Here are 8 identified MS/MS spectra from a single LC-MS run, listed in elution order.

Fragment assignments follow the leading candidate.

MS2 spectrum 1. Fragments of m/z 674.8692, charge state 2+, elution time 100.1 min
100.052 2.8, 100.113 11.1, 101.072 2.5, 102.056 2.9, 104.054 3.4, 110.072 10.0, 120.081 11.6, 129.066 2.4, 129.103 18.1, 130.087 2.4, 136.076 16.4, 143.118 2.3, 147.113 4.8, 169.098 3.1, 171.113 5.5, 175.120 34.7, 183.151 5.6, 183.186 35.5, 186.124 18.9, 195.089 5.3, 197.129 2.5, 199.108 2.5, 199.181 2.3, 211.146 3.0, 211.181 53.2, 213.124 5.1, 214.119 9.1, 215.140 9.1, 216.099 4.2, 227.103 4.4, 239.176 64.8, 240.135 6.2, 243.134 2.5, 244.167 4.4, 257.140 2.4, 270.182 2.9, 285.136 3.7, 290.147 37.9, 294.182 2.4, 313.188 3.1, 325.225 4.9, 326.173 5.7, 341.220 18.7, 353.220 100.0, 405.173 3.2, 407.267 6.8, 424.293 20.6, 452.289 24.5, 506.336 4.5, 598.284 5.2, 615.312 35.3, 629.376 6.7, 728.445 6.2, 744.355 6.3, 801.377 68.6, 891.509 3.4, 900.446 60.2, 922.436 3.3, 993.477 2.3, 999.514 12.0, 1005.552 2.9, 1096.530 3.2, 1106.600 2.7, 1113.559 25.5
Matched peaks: 101.07 -> immonium Q, 102.06 -> a1, 136.08 -> immonium Y, 175.12 -> y1, 215.14 -> a2, 243.13 -> b2, 326.17 -> b3-H2O, 629.38 -> y5, 728.45 -> y6, 891.51 -> y7, 1005.55 -> y8, 1106.60 -> y9
Match: ELTNYVQNLVR
Estimated confidence: strong, 90%
Molecular formula: C59H97N17O19 | Precursor error: +6.8 ppm | Backbone bonds with an ion: 6 of 10 | Protein match: rDNA-binding RNA polymerase I transcriptional factor (RRN3, Q59L42)

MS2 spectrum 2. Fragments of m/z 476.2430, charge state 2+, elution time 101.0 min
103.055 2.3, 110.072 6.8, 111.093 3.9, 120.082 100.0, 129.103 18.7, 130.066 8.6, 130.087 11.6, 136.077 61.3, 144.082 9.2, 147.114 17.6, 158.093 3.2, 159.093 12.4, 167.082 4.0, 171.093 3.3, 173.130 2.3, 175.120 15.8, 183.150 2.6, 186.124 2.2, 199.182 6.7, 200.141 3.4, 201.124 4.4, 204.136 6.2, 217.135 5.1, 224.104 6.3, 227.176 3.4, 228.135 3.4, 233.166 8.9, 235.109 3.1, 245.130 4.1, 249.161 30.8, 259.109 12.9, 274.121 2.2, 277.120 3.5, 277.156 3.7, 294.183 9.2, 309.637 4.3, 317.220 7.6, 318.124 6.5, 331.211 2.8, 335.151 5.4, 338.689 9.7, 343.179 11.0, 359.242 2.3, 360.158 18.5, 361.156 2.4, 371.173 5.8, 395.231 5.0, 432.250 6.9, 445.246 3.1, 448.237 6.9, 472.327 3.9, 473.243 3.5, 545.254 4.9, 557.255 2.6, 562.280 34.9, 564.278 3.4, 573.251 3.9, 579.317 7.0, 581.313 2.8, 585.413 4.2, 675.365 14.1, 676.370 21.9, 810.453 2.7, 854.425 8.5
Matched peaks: 120.08 -> immonium F, 158.09 -> y1-NH3, 175.12 -> y1, 259.11 -> b2-H2O, 277.12 -> b2, 318.12 -> y2-NH3, 335.15 -> y2, 448.24 -> y3, 545.25 -> y4-NH3, 562.28 -> y4, 675.37 -> y5
Match: (+42.01)-SFINIC(+57.02)R
Estimated confidence: very strong, 99%
Molecular formula: C41H66N12O12S | Precursor error: +7.4 ppm | Backbone bonds with an ion: 5 of 6 | Protein match: Translation initiation factor eIF5 (TIF5, A0A1D8PNF5)
Another precursor seems to contribute: YLPFDLGK, charge 2, m/z 476.76; its peaks: 147.11 -> y1, 204.14 -> y2, 277.16 -> b2, 317.22 -> y3, 432.25 -> y4, 579.32 -> y5, 676.37 -> y6

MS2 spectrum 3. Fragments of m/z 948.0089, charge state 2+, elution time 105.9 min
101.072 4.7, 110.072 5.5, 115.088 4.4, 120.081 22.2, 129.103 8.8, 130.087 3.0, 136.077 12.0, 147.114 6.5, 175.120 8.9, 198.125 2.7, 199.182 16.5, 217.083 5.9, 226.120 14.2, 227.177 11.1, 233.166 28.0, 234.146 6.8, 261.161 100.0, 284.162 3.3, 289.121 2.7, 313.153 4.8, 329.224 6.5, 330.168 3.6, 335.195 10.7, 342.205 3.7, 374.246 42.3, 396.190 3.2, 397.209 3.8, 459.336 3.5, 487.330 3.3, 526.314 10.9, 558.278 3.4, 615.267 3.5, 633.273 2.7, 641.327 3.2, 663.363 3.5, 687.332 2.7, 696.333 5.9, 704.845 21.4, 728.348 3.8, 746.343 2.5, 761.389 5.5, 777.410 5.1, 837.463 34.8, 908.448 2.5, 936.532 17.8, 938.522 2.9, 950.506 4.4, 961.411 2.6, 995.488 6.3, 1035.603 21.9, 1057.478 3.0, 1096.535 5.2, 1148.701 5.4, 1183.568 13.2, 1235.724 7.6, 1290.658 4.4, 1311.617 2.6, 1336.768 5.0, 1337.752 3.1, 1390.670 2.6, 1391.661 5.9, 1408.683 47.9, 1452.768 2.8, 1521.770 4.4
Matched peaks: 101.07 -> immonium Q, 120.08 -> immonium F, 129.10 -> y1-H2O, 130.09 -> y1-NH3, 147.11 -> y1, 198.13 -> internal-PQ-CO, 226.12 -> internal-PQ, 233.17 -> a2, 234.15 -> y2, 261.16 -> b2, 313.15 -> internal-PQS, 335.20 -> y3, 374.25 -> b3, 459.34 -> a4, 487.33 -> b4, 663.36 -> y6, 696.33 -> y13-NH3++, 704.85 -> y13++, 761.39 -> y14++, 777.41 -> y7, 908.45 -> y8, 995.49 -> y9, 1096.54 -> y10, 1183.57 -> y11, 1311.62 -> y12, 1390.67 -> y13-H2O, 1391.66 -> y13-NH3, 1408.68 -> y13, 1521.77 -> y14
Match: FLILPQSTSMNNTITSK
Estimated confidence: very strong, 99%
Molecular formula: C83H139N21O27S | Precursor error: +8.6 ppm | Backbone bonds with an ion: 13 of 16 | Protein match: Protein YIF1 (CAALFM_CR05700CA, Q59PS2)
Another precursor seems to contribute: LLDTDTSIVVPVDTHIR, charge 2, m/z 947.52; its peaks: 175.12 -> y1, 227.18 -> b2, 342.21 -> b3, 526.31 -> y4, 558.28 -> b5, 837.46 -> y7, 936.53 -> y8, 1035.60 -> y9, 1235.72 -> y11, 1336.77 -> y12

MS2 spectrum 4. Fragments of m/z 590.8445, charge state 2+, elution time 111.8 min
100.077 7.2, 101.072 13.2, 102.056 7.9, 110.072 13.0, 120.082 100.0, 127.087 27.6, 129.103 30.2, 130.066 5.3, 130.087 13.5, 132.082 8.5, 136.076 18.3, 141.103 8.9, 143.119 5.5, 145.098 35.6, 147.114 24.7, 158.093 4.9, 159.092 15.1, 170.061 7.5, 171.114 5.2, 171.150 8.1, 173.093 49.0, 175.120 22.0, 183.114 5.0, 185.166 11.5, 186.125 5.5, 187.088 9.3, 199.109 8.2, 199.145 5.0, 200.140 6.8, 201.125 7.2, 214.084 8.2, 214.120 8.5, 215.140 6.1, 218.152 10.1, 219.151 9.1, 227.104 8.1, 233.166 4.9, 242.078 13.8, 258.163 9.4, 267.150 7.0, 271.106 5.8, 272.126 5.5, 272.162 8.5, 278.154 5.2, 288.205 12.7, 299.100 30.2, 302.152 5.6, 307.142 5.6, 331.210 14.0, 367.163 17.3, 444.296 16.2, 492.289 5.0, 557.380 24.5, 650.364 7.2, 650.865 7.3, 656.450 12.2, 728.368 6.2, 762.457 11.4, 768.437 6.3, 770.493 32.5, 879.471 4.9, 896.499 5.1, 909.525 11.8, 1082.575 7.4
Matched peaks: 120.08 -> immonium F, 129.10 -> y1-H2O, 130.09 -> y1-NH3, 145.10 -> a2, 147.11 -> y1, 173.09 -> b2, 272.16 -> b3, 762.46 -> y7, 909.53 -> y8
Match: TAVFGFVNVVK
Estimated confidence: strong, 90%
Molecular formula: C57H89N13O14 | Precursor error: +7.8 ppm | Backbone bonds with an ion: 4 of 10 | Protein match: Major facilitator superfamily (MFS) profile domain-containing protein (CAALFM_C109220WA, Q5API4)

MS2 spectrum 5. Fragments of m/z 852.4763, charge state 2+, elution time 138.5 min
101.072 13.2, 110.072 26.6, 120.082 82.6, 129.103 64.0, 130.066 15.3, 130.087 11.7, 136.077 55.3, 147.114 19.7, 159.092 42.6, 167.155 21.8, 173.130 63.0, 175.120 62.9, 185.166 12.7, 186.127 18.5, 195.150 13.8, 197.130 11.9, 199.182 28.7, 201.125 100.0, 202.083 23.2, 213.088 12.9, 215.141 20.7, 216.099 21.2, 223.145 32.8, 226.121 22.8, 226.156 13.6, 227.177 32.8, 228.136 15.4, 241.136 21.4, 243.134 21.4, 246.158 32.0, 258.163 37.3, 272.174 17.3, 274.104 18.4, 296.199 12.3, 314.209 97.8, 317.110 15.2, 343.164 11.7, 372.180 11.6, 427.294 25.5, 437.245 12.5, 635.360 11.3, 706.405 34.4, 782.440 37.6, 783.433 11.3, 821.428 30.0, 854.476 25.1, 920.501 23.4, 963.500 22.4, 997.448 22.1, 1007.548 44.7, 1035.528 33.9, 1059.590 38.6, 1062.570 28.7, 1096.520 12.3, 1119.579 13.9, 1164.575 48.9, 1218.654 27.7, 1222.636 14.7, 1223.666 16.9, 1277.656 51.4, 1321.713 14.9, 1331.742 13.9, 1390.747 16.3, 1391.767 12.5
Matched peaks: 120.08 -> immonium F, 173.13 -> a2, 175.12 -> y1, 201.13 -> b2, 296.20 -> b3-H2O, 314.21 -> b3, 427.29 -> b4, 635.36 -> y5, 706.41 -> y6, 821.43 -> y7, 920.50 -> y8, 1035.53 -> y9, 1164.58 -> y10, 1277.66 -> y11, 1390.75 -> y12
Match: SILLLEDVDAAFNKR
Estimated confidence: very strong, 99%
Molecular formula: C76H126N20O24 | Precursor error: +7.4 ppm | Backbone bonds with an ion: 10 of 14 | Protein match: Bifunctional AAA family ATPase chaperone/translocase (CAALFM_CR05970CA, Q5A283)
Another precursor seems to contribute: VTGDLGVVNFVEIDAR, charge 2, m/z 852.45; its peaks: 246.16 -> y2, 963.50 -> y8, 1062.57 -> y9, 1218.65 -> y11, 1331.74 -> y12

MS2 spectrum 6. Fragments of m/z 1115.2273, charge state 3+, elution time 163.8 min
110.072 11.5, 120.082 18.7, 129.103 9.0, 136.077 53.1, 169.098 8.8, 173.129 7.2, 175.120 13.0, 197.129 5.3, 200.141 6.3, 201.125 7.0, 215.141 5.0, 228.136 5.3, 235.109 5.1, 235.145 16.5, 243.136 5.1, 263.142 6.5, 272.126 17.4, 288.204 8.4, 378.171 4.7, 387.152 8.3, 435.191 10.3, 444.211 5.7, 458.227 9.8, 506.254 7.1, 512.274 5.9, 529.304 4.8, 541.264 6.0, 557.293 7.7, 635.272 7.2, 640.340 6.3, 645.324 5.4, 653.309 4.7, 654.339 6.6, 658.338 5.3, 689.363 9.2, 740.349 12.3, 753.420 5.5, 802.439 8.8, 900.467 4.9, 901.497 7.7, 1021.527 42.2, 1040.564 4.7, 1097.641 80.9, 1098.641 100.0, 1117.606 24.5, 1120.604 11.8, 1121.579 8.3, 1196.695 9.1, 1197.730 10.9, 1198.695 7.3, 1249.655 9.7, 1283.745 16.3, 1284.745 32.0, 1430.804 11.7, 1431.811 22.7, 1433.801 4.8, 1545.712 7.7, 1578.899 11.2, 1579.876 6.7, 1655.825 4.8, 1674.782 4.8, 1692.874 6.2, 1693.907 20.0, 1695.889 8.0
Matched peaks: 120.08 -> immonium F, 129.10 -> y1-H2O, 136.08 -> immonium Y, 458.23 -> b5, 506.25 -> y4, 529.30 -> a6, 557.29 -> b6, 635.27 -> internal-PASSYE, 640.34 -> b7-H2O, 645.32 -> internal-PALSFE, 653.31 -> y5, 658.34 -> b7, 740.35 -> y6, 753.42 -> b8-H2O, 900.47 -> b9, 1021.53 -> y9, 1120.60 -> y10, 1249.66 -> y11
Match: AASDLVTIELPASSYEGYNLEVPALSFETEK
Estimated confidence: strong, 90%
Molecular formula: C150H231N33O53 | Precursor error: +6.1 ppm | Backbone bonds with an ion: 10 of 30 | Protein match: Pyruvate dehydrogenase E1 component subunit alpha (PDA1, Q5A0Z9)

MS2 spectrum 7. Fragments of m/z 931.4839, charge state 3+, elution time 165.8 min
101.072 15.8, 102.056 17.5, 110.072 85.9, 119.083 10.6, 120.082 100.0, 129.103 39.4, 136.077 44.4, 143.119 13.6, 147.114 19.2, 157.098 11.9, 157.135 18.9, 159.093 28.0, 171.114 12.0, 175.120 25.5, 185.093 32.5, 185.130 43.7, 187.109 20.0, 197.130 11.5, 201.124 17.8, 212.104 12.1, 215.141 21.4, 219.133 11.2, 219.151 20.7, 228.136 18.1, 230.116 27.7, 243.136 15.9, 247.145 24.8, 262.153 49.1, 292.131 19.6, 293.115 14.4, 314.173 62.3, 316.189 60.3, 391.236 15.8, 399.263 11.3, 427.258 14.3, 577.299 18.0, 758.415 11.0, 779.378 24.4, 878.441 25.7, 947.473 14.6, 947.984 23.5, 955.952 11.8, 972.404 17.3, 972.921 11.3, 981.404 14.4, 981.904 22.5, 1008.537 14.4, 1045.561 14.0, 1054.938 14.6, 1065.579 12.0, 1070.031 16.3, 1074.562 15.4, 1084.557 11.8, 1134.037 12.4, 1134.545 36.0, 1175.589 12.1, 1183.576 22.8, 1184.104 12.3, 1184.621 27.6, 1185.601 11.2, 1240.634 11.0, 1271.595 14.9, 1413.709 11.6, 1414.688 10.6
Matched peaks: 102.06 -> immonium E, 110.07 -> immonium H, 157.14 -> a2, 175.12 -> y1, 185.13 -> b2, 262.15 -> y2, 314.17 -> b3, 399.26 -> a4, 427.26 -> b4, 577.30 -> y5, 947.47 -> y17++, 1134.55 -> y10, 1271.60 -> y11
Match: LAEIVEMIHTASLLHDDVIDLSDSR
Estimated confidence: strong, 90%
Molecular formula: C120H198N32O42S | Precursor error: +8.5 ppm | Backbone bonds with an ion: 9 of 24 | Protein match: Trans-hexaprenyltranstransferase (CAALFM_CR00570WA, A0A1D8PRR4)

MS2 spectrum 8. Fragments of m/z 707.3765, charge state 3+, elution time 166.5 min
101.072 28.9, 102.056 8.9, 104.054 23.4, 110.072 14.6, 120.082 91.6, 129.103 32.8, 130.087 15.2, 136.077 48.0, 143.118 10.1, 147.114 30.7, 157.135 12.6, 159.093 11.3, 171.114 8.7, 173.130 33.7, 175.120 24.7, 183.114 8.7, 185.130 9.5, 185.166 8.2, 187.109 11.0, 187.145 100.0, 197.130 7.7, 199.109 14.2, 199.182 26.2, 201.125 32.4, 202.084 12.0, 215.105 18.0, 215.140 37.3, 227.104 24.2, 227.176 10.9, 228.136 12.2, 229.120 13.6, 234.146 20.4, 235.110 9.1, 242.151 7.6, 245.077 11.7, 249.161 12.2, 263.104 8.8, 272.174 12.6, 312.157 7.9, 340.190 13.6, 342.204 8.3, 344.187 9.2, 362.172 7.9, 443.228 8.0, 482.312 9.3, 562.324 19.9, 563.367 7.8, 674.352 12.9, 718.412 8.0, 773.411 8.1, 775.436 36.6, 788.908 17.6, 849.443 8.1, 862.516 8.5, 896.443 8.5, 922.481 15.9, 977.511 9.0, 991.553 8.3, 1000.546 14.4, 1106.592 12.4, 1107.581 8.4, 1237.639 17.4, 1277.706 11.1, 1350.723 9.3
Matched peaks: 102.06 -> immonium E, 104.05 -> immonium M, 120.08 -> immonium F, 175.12 -> y1, 187.15 -> a2, 197.13 -> b2-H2O, 215.14 -> b2, 340.19 -> internal-PEL, 342.20 -> internal-IEV, 344.19 -> b3, 563.37 -> y4, 788.91 -> y13++, 862.52 -> y7, 991.55 -> y8, 1106.59 -> y9, 1237.64 -> y10, 1350.72 -> y11
Match: TIEVTPELMDEAIDFLKR
Estimated confidence: very strong, 99%
Molecular formula: C94H154N22O31S | Precursor error: +9.7 ppm | Backbone bonds with an ion: 10 of 17

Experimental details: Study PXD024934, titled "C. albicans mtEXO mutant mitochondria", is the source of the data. Organism of origin: Candida albicans. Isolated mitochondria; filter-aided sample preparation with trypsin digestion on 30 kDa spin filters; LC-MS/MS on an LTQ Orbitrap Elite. Conditions of this sample: material: isolated mitochondria; extract: FASP trypsin digest. Proteolysis: trypsin. Instrument: LTQ Orbitrap Elite, HCD.